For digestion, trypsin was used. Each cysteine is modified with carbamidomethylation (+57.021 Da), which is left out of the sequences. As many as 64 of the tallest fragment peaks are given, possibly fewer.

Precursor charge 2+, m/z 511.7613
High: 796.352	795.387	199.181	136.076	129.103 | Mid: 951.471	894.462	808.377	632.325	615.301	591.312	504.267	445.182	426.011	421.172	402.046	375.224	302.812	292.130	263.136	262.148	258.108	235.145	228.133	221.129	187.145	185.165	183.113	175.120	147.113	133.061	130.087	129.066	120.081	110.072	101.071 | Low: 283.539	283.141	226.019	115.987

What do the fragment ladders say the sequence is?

Converting the precursor at m/z 511.7613 (2+) to neutral mass gives 1021.508 Da.

y ladder, read from the C-terminal end, beginning with water plus a proton (19.018):
y1 147.113: +128.095 = K
y3 375.224: +228.111 = a mass that would fit D + L/I, or E + V, or M + P
y4 504.267: +129.043 = E
y5 632.325: +128.058 = Q
y6 795.387: +163.062 = Y
y7 894.462: +99.075 = V
y8 951.471: +57.009 = G
Final y -> MH+: 71.04 = A

From a start of one proton (1.007), the b ions read from the N-terminal end:
b? 129.066: +128.059 = a mass that would fit Q, or A + G
b? 228.133: +99.067 = V

That gives AGVYQE<228.111>K; these steps do not settle the rest.

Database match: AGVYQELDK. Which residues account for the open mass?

The gap of 228.111 is LD, calculated 228.111.
The whole peptide comes to 1021.508 Da, against 1021.508 measured.

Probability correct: 99%
Explained peaks:
m/z 136.08: imm. Y
m/z 795.39: y6
m/z 129.10: y1-H2O
m/z 147.11: y1
m/z 292.13: internal YQ
m/z 615.30: y5-NH3
m/z 421.17: internal YQE
m/z 632.33: y5
m/z 951.47: y8
m/z 504.27: y4
m/z 129.07: b2
m/z 101.07: a2
m/z 375.22: y3
m/z 130.09: y1-NH3
m/z 228.13: b3
m/z 258.11: internal QE
m/z 894.46: y7